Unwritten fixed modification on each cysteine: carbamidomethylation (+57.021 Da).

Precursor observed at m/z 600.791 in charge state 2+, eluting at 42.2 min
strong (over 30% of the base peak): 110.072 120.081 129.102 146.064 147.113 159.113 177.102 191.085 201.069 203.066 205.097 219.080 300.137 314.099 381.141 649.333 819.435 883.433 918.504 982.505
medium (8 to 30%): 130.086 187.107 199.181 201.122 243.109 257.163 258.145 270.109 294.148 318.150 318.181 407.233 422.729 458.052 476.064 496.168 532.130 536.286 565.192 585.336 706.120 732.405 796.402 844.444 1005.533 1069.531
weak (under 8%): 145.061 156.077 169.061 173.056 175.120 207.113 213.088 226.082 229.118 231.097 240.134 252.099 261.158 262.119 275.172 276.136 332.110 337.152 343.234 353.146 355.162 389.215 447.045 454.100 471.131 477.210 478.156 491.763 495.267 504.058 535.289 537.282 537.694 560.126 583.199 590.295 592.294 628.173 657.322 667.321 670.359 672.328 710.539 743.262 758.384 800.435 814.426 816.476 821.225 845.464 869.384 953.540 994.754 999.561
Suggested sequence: MSVSFNQLM(ox)K [99%]
Matched intensity: 49%; Bond coverage: 9 of 9; Source protein: Glucokinase regulatory protein (GCKR, Q14397); Location: 117-126; Stretches of unproven order: none
What each peak is:
immonium F	120.081
y1-H2O	129.102
y1-NH3	130.086
y1	147.113
a2	191.085
b2-H2O	201.069
b2	219.080
y2-H2O	276.136
y2	294.148
b3-H2O	300.137
b3	318.150
y3-CH4SO	343.234
y3	407.233
int. SFNQ	477.210
y4	535.289
y5-CH4SO	585.336
y5	649.333
y6-CH4SO	732.405
y6	796.402
y7-CH4SO	819.435
y7	883.433
y8-CH4SO	918.504
y8	982.505
y9-CH4SO	1005.533
y9	1069.531

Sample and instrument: Sample organism: Homo sapiens. Method used for fragmentation: HCD.